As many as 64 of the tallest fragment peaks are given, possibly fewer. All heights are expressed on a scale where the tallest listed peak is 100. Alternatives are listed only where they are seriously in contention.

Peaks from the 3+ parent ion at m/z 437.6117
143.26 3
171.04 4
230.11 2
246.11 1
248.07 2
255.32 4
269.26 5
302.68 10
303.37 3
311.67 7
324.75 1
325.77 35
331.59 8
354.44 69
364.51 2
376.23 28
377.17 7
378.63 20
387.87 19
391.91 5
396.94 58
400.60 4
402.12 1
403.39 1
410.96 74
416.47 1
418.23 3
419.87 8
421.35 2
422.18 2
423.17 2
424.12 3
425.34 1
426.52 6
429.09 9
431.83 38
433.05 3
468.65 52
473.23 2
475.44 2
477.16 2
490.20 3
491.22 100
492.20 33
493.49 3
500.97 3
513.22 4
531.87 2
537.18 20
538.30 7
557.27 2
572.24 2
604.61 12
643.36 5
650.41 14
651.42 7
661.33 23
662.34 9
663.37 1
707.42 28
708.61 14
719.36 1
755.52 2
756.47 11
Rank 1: [TMT6plex]-HGLLGIDK[TMT6plex]
P(correct): 99%
Modifications: a TMT 6/10/11-plex tag on the N-terminus and a TMT 6/10/11-plex tag on K8
Elemental formula: C54[13C]8H105N13[15N]2O15
Calculated mass: 1309.8124 Da
Error: +0.7 ppm
Share of listed intensity explained: 76%
Bonds covered: 6 of 7
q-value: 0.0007
Taxon: Mus musculus
Measured neutral mass: 1309.813 Da
Order taken from the database: H1-G2
Peak assignments: 269.26 [b3++], 302.68 [y3++], 325.77 [b4++], 331.59 [y4++], 354.44 [b5++], 376.23 [y1], 377.17 [y1 isotope], 387.87 [y5++], 410.96 [b6++], 424.12 [b2], 431.83 [parent-H2O+++], 468.65 [b7++], 491.22 [y2], 492.20 [y2 isotope], 537.18 [b3], 538.30 [b3 isotope], 643.36 [y4-H2O], 650.41 [b4], 651.42 [b4 isotope], 661.33 [y4], 662.34 [y4 isotope], 707.42 [b5], 708.61 [b5 isotope], 756.47 [y5-H2O]

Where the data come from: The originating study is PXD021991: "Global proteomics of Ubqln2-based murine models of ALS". The study's record names Homo sapiens and Mus musculus. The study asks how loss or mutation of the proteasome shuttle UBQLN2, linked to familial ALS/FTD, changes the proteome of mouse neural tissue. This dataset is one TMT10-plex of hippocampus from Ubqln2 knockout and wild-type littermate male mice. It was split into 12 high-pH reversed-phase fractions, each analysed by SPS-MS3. Recorded for this sample: material: hippocampus; tmt channels: Ubqln2 knockout and wild type littermates mixed; method: TMT10-plex SPS-MS3, Orbitrap Fusion; fraction: 3. The protein sample was treated with trypsin for digestion. How were the ions fragmented? By CID. Fragment tolerance: 0.5 m/z.